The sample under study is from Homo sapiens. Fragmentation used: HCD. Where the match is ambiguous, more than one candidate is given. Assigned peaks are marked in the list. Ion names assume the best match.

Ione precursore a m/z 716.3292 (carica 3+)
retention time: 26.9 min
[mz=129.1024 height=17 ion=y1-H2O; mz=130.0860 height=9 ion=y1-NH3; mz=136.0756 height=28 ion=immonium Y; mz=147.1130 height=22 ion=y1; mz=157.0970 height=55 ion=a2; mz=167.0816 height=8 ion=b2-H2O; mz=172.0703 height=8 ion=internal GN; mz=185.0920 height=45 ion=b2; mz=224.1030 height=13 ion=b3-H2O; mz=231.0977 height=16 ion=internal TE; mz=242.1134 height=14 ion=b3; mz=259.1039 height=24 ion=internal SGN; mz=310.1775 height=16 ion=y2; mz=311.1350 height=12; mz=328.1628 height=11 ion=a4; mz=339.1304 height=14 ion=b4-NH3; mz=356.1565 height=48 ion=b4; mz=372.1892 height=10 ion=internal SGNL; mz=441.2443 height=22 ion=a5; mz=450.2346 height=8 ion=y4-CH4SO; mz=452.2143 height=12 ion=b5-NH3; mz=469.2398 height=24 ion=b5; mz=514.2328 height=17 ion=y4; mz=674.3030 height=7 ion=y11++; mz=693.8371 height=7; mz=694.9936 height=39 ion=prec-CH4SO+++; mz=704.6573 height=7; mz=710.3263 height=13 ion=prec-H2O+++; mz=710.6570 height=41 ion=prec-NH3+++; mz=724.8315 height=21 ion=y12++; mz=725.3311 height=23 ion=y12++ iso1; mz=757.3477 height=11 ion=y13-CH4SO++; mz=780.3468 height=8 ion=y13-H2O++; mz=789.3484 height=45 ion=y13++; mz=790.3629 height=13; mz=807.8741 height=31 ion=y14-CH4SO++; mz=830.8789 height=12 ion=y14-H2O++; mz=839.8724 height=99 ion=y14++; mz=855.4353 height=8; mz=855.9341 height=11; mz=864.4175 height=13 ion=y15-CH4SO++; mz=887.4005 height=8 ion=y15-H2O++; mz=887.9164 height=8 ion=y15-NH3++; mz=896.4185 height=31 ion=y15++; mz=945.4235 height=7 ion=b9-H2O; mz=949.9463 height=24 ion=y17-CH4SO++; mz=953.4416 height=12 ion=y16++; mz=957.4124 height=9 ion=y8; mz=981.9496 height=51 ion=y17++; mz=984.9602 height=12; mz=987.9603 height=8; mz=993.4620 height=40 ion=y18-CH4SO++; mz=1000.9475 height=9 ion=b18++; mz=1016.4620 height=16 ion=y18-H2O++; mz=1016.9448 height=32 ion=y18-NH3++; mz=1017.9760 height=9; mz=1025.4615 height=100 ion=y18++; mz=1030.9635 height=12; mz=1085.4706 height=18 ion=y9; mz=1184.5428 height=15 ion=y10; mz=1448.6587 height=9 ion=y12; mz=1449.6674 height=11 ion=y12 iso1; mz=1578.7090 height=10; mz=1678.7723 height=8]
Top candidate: PSGNLTETYVQDRGDGM[+15.9949]YK
How sure: 99%
Next best: none
Mods: oxidation on M17
Formula: C90H139N25O34S
Calculated monoisotopic mass: 2145.9637 Da
Precursor mass error: +1.0 ppm
Explained intensity: 91%
Protein: Filamin-A (FLNA, P21333)
Measured neutral mass: 2145.966 Da